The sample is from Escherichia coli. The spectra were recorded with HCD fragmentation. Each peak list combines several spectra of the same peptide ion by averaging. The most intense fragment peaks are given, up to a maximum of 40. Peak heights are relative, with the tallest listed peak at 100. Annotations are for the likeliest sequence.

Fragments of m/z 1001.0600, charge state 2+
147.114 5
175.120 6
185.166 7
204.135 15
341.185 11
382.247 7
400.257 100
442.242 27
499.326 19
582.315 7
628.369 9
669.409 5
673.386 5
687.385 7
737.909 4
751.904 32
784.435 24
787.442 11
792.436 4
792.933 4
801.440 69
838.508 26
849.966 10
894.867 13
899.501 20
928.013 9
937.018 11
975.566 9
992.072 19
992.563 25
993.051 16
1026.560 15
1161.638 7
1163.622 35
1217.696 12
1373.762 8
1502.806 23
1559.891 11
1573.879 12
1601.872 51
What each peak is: 147.114: y1, 204.135: y2, 400.257: y4, 499.326: y5, 628.369: y6, 838.508: y8, 975.566: y9, 1217.696: y11, 1559.891: y14, 442.242: b4, 669.409: b6, 784.435: b7, 1026.560: b9, 1163.622: b10, 582.315: b10++, 1373.762: b12, 687.385: b12++, 1502.806: b13, 751.904: b13++, 1601.872: b14, 801.440: b14++, 849.966: b15++, 899.501: b16++, 928.013: b17++, 382.247: y4-H2O, 792.436: b14-H2O++, 792.933: b14-NH3++, 1573.879: a14
Candidate sequences:
#1 RGLDVKDLEHPIEVPVGK, probability 99%
Theoretical neutral mass: 2000.1055 Da | Matched intensity: 81% | Cleavages seen: 11 of 17 | Species: Escherichia coli